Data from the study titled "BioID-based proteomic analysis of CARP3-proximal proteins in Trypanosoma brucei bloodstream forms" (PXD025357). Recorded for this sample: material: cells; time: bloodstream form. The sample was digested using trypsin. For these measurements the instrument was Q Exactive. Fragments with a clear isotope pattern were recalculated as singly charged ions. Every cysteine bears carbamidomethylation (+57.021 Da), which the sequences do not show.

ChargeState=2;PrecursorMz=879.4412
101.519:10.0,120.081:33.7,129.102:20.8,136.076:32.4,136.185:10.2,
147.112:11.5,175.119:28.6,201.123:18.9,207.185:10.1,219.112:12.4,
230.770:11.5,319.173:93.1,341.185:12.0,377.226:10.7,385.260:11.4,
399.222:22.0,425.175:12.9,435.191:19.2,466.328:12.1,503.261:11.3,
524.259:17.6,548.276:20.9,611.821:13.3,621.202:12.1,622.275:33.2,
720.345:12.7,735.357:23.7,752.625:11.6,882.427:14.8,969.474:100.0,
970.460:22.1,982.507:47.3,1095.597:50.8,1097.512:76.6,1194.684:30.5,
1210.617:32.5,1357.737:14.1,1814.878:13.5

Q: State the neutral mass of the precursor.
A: A neutral mass of 1756.868 Da follows from (m/z − 1.00728) × 2.

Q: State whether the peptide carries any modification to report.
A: Yes, deamidation on N13.

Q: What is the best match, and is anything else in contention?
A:
- FATDLLQSFLSTN(deam)GSR [very strong]

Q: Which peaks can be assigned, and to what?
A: y1 +R 175.119, y3 +GS 319.173, y6 +STN(deam) 622.275, y7 +L 735.357, y8 +F 882.427, y9 +S 969.474, y10 +Q 1097.512, y11 +L 1210.617, b2 +FA 219.112, b4 +TD 435.191, b5 +L 548.276, LS internal 201.123, imm F 120.081

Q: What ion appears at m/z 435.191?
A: The peak at m/z 435.191 belongs to b4, i.e. the first 4 residues (FATD), charge 1+.

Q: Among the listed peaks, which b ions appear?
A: b2, b4 and b5.

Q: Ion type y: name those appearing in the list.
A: y1, y3, y6, y7, y8, y9, y10 and y11.